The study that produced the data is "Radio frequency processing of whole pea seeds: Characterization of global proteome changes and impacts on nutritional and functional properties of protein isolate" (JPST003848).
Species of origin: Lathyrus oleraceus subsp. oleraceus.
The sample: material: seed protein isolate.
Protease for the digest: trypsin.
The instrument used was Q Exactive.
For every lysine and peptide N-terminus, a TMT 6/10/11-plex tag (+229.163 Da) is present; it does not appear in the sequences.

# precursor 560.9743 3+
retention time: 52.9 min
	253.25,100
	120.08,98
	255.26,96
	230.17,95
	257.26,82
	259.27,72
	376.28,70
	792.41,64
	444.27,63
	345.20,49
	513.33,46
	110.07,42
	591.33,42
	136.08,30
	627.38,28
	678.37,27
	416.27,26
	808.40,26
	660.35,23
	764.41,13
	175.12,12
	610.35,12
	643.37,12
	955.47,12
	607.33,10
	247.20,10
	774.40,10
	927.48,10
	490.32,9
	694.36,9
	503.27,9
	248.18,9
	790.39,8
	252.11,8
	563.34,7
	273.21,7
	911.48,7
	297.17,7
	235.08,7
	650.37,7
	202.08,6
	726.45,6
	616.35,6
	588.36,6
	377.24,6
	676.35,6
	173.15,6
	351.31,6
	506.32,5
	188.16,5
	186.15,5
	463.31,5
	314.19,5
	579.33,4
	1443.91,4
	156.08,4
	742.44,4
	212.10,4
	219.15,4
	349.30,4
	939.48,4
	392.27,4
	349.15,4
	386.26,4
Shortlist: not identified
Observed mass: 1679.901 Da